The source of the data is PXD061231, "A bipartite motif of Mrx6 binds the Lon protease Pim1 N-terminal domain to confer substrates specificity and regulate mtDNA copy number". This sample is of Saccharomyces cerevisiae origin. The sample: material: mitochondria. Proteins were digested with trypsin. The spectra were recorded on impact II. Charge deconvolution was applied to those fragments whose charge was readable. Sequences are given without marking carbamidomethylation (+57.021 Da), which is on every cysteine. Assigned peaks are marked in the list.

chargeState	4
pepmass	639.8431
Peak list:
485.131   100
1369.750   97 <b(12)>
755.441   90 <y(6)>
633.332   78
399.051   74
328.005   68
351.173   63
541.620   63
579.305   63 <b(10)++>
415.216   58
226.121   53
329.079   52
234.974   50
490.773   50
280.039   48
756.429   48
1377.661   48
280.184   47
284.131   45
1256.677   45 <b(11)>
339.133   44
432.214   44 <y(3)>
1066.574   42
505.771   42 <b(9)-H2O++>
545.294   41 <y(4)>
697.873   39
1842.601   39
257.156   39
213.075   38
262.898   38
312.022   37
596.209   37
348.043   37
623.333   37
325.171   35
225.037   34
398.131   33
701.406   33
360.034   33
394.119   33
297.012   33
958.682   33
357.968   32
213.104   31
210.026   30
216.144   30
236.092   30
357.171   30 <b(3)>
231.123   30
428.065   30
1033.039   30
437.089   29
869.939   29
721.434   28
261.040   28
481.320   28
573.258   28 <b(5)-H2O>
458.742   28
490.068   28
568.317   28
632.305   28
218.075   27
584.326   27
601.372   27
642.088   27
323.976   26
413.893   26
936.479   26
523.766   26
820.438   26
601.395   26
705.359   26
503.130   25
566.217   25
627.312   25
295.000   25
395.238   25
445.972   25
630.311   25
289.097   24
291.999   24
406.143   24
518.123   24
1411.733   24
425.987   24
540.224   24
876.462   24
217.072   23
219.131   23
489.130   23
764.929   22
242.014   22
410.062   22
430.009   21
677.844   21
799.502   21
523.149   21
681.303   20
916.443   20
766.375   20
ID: QLDFSRAPIEVLAETMPILEQR (strong)
Calculated monoisotopic mass: 2555.3418 Da; Precursor error: +0.6 ppm; Intensity explained: 13%; Cleavages seen: 7 of 21; Protein: L-lactate dehydrogenase (cytochrome) (CYB2, P00175); Location: 457-478; Protein's organism: Saccharomyces cerevisiae; Stretches of unproven order: Q1-D3, F4-E10, A13-M16, P17-I18, E20-R22